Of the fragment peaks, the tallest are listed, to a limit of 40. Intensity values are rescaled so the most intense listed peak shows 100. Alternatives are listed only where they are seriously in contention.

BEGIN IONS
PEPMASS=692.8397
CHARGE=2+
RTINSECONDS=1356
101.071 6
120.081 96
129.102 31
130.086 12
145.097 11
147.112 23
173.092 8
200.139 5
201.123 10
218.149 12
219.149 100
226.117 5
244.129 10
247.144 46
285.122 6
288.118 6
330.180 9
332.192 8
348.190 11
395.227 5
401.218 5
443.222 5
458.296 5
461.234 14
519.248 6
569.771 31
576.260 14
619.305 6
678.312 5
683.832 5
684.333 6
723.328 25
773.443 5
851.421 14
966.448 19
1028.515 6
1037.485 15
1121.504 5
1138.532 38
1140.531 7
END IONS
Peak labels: 120.081 [Imm-F], 129.102 [y1-18], 130.086 [y1-17], 145.097 [int(TA-28)], 147.112 [y1], 173.092 [int(TA)], 200.139 [y2-18], 201.123 [y2-17], 218.149 [y2], 219.149 [a2], 244.129 [int(DK)], 247.144 [b2], 288.118 [int(TAD)], 330.180 [b3-18], 332.192 [y3], 348.190 [b3], 401.218 [b4-18], 443.222 [y4-18], 461.234 [y4], 519.248 [y9(2+)], 569.771 [y10(2+)], 576.260 [y5], 619.305 [y11(2+)], 683.832 [prec-18(2+)], 684.333 [prec-18(2+) isotope], 723.328 [y6], 851.421 [y7], 966.448 [y8], 1037.485 [y9], 1121.504 [y10-17], 1138.532 [y10]
First choice: FVTADKFDENAK, very strong
PTMs: none | Molecular formula: C62H93N15O21 | Calculated monoisotopic mass: 1383.6670 Da | Measured neutral mass: 1383.665 Da

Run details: Sample from Homo sapiens. Sample conditions: run type: fraction series; strain: MHCC97H; material: cells; health: hepatocellular carcinoma; method: Q Exactive, data-dependent LC-MS/MS. These are HCD spectra.